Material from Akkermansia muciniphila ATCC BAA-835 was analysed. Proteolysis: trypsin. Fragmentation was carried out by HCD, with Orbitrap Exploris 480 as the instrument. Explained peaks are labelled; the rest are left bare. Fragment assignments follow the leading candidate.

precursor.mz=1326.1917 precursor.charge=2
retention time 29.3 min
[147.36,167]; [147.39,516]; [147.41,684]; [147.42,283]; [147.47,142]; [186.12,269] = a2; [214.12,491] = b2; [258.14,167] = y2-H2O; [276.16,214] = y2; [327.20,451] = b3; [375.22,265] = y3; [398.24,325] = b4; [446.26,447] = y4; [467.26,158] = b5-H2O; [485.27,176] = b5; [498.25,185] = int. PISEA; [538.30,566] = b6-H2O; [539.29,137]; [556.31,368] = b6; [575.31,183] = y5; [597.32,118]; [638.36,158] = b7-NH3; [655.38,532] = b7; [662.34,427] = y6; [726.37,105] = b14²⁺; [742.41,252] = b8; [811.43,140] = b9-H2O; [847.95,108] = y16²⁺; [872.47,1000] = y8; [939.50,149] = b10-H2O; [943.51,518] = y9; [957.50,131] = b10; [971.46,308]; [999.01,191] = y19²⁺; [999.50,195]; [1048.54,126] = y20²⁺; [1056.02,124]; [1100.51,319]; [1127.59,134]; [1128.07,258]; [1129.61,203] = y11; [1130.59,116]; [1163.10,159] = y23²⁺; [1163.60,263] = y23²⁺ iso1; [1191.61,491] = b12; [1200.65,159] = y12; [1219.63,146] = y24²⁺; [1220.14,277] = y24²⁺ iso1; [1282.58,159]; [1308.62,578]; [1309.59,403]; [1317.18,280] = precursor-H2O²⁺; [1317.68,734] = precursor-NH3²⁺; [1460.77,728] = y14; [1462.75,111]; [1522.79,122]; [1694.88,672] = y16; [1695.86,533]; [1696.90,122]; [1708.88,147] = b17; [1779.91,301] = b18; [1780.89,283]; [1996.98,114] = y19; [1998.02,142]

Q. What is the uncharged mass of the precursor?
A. The expression (m/z − 1.00728) × 2 evaluates to 2650.369 Da.

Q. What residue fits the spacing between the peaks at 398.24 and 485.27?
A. The step is 87.03; serine (S) has residue mass 87.03 and matches it.

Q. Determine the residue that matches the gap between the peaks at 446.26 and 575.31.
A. Here the gap is 129.05, a match for glutamate (E) with its residue mass of 129.04.

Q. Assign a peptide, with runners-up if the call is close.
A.
* NVIASAVSSQPHPYASVAPISEAVEK, 99%

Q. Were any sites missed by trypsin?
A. There are none.